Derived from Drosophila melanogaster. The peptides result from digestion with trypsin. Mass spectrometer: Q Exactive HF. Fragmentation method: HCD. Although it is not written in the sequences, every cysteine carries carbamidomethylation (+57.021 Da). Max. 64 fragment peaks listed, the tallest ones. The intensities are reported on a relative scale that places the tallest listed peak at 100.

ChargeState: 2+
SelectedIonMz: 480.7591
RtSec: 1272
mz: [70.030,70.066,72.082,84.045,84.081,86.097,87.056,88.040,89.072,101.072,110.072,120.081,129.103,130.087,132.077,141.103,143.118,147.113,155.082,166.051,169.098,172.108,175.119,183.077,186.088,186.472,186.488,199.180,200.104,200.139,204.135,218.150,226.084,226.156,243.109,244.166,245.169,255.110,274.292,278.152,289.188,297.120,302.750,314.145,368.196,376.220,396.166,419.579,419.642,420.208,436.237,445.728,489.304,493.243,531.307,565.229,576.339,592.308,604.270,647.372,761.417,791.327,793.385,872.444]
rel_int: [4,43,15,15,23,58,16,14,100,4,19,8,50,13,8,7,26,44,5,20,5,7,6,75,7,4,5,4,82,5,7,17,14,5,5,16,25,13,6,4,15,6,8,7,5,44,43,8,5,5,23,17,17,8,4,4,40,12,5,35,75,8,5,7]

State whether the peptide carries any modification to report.
No, there is none to report.

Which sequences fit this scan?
{"AQNASISAAK": "almost certain"}

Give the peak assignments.
84.045: immonium Q-NH3, 84.081: immonium K-NH3, 86.097: immonium L/I, 87.056: immonium N, 101.072: immonium Q, 129.103: y1-H2O, 130.087: y1-NH3, 147.113: y1, 172.108: a2, 183.077: b2-NH3, 186.088: int NA, 200.104: b2, 200.139: y2-H2O, 218.150: y2, 243.109: int QN, 289.188: y3, 297.120: b3-NH3, 314.145: b3, 376.220: y4, 436.237: y9-H2O 2+, 489.304: y5, 576.339: y6, 647.372: y7, 761.417: y8, 872.444: y9-NH3

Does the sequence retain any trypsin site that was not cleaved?
Missed sites: 0.

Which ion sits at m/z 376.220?
Assignment for m/z 376.220: y4, i.e. the last 4 residues (SAAK), charge 1+.

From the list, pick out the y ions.
y1, y2, y3, y4, y5, y6, y7 and y8.

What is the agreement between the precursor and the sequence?
The mass error is 0.0 ppm, as the calculated m/z is 480.7591.